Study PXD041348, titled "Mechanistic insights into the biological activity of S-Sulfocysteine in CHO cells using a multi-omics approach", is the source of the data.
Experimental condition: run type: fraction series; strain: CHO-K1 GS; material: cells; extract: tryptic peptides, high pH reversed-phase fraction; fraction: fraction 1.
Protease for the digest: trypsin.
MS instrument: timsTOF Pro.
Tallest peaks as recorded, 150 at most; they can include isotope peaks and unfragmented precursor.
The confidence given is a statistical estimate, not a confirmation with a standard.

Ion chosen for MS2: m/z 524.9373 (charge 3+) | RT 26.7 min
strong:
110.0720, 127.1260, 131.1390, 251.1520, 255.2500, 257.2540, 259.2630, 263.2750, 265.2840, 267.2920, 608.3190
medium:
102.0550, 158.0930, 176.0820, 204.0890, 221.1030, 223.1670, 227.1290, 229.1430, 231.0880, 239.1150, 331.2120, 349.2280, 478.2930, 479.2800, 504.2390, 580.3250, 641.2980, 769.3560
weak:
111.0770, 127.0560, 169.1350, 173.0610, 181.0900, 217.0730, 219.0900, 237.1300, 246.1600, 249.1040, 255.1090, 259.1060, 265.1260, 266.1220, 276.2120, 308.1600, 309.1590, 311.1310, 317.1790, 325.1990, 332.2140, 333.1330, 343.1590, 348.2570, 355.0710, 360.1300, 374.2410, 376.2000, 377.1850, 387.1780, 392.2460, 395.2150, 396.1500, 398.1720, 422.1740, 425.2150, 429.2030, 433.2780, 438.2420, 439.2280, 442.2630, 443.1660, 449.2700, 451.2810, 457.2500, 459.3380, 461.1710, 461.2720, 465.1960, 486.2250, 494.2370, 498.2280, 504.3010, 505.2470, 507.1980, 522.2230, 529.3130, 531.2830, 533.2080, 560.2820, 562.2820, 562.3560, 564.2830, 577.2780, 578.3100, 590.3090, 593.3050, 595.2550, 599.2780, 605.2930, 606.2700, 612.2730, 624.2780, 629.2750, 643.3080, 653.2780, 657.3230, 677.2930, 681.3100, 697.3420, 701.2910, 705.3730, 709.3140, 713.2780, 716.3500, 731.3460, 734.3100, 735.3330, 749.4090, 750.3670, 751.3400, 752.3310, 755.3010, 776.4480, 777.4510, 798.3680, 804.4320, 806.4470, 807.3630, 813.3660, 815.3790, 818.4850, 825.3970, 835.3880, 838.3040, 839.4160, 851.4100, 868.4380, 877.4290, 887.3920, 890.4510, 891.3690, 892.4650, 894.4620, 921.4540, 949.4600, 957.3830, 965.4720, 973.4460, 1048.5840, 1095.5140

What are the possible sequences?
(+304.21)-SSEPVQHEEAR
Conf.: very high, 99%

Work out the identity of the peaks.
y2 +AR 246.1600
y4 +EE 504.2390
y5 +H 641.2980
y6 +Q 769.3560
y8 +PV 965.4720
b1 +(+304.21)-S 392.2460
b2 +S 479.2800
b3 +E 608.3190
b4 +P 705.3730
b5 +V 804.4320
y1-NH3 158.0930
y4-H2O 486.2250
y5-NH3 624.2780
y6-H2O 751.3400
y6-NH3 752.3310
y7-NH3 851.4100
b2-H2O 461.2720
b3-H2O 590.3090
a2 451.2810
a3 580.3250
a5 776.4480
int(HEE) 396.1500
int(VQHE) 494.2370
imm. E 102.0550
imm. H 110.0720
reporter ion 127.1260
reporter ion 131.1390
imm. H 13C 111.0770
y4 13C 505.2470
a5 13C 777.4510

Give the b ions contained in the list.
b1, b2, b3, b4 and b5.

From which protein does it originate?
Tight junction protein 2 (LOC107976993, A0A9J7GVM9), residues 953 to 963.